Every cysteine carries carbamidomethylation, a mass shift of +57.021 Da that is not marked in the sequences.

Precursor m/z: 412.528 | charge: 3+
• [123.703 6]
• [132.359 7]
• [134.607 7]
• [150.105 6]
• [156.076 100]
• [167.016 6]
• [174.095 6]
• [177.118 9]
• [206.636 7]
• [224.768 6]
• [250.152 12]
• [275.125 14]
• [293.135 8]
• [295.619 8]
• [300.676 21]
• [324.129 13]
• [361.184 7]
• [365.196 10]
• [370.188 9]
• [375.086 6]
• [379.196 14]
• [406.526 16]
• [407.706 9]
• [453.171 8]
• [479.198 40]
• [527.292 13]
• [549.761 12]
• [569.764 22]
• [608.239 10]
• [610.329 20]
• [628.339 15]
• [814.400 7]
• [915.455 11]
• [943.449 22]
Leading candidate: PVRSSTEGEHH
Est. probability: 99%
Mods: none
Monoisotopic mass: 1234.5691 Da
Share of listed intensity explained: 75%
Bonds covered: 8 of 10
Peptide ends: one end was not made by the enzyme
Explained peaks:
• [123.703 6] "n/a"
• [132.359 7] "n/a"
• [134.607 7] "n/a"
• [150.105 6] "n/a"
• [156.076 100] "y1"
• [167.016 6] "n/a"
• [174.095 6] "n/a"
• [177.118 9] "b3(2+)"
• [206.636 7] "n/a"
• [224.768 6] "n/a"
• [250.152 12] "n/a"
• [275.125 14] "y2-H2O"
• [293.135 8] "y2"
• [295.619 8] "y5-H2O(2+)"
• [300.676 21] "n/a"
• [324.129 13] "internal GEH"
• [361.184 7] "n/a"
• [365.196 10] "n/a"
• [370.188 9] "b7-H2O(2+)"
• [375.086 6] "n/a"
• [379.196 14] "b7(2+)"
• [406.526 16] "prec-H2O(3+)"
• [407.706 9] "b8(2+)"
• [453.171 8] "internal EGEH"
• [479.198 40] "y4"
• [527.292 13] "b5"
• [549.761 12] "n/a"
• [569.764 22] "y10(2+)"
• [608.239 10] "y5"
• [610.329 20] "b6-H2O"
• [628.339 15] "b6"
• [814.400 7] "b8"
• [915.455 11] "a9"
• [943.449 22] "b9"

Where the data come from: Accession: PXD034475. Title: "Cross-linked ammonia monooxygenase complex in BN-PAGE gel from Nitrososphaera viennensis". The sample originates from Nitrososphaera viennensis EN76. The sample: strain: EN76; material: membrane protein complex (ammonia monooxygenase band); treatment: DSSO cross-linking; medium: freshwater medium with ammonium chloride and pyruvate, continuous culture; extract: DDM membrane extract, BN-PAGE band 7. Proteins were cut into peptides with trypsin. Fragmentation by HCD; spectra measured on Q Exactive HF.